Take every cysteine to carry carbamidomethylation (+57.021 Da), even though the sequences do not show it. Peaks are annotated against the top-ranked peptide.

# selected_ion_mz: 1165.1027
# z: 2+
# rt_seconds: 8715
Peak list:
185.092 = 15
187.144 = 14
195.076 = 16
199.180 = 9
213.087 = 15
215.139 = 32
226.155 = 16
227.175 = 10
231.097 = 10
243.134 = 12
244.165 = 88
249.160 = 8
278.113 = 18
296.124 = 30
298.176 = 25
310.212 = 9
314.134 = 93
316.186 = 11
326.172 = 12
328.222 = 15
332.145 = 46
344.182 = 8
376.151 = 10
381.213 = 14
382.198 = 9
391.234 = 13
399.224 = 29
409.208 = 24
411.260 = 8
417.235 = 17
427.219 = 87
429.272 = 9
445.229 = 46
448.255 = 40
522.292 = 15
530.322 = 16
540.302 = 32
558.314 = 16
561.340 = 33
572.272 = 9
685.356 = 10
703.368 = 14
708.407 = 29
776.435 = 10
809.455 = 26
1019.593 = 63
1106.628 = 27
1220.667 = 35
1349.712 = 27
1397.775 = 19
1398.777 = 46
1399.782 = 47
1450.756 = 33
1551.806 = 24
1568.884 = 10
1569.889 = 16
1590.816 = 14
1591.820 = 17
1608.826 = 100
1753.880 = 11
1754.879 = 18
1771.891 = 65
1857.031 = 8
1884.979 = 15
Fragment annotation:
ion	m/z
y2	244.165
y3	391.234
y4	448.255
y5	561.340
y6	708.407
y7	809.455
y9	1019.593
y10	1106.628
y11	1220.667
y12	1349.712
y13	1450.756
y14	1551.806
y15	1608.826
y16	1771.891
y17	1884.979
b2	231.097
b3	332.145
b4	445.229
b5	558.314
y2-H2O	226.155
y15-H2O	1590.816
y16-H2O	1753.880
y16-NH3	1754.879
b2-H2O	213.087
b3-H2O	314.134
b4-H2O	427.219
b5-H2O	540.302
b6-H2O	703.368
a4	417.235
a5	530.322
internal-SP	185.092
internal-TL-CO	187.144
internal-LL-CO	199.180
internal-TL	215.139
internal-LL	227.175
internal-SPL	298.176
internal-TLL-H2O	310.212
internal-TTL	316.186
internal-TLL	328.222
internal-SPLT	399.224
internal-TTLL	429.272
y15-H2O isotope	1591.820
Rank 1: ETTLLYGTTENSPLTFLGFPK
ID confidence: 99%
Modifications: none
Chemical formula: C108H165N23O34
Error: +0.8 ppm
Matched intensity: 78%
Bond coverage: 17 of 20
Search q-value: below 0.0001
Species: Dicentrarchus labrax
Precursor neutral mass: 2328.191 Da
Residues whose order the peaks leave open: E1-T2, P13-L14, P20-K21

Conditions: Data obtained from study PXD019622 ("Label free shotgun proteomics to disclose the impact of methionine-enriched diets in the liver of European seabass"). The sample was sourced from Dicentrarchus labrax. Sample details: material: liver; time: 85 days of feeding. The digest was prepared with trypsin. Recorded on Q Exactive.